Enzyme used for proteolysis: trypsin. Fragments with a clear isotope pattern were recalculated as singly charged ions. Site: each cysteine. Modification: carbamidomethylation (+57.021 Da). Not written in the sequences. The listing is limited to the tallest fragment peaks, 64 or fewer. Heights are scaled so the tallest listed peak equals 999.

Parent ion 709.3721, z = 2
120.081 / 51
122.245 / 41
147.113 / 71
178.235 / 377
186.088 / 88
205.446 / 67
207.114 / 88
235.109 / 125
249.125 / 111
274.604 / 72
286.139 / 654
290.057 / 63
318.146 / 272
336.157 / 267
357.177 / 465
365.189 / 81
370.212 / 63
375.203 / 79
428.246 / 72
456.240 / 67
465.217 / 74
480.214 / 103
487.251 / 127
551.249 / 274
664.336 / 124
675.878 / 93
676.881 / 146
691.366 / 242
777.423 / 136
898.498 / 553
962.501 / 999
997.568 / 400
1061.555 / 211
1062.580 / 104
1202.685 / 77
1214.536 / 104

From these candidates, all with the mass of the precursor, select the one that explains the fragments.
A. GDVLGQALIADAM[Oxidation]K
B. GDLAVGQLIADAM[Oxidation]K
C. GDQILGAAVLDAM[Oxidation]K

GDLAVGQLIADAM[Oxidation]K (B).

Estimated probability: 0.99
Peak assignments: 962.501 = y9, 286.139 = b3, 898.498 = y9-64, 357.177 = b4, 997.568 = y10-64, 551.249 = y5, 1061.555 = y10, 777.423 = y7, 487.251 = y5-64, 664.336 = y6, 480.214 = y4, 186.088 = int GQ, 365.189 = y3, 147.113 = y1, 456.240 = b5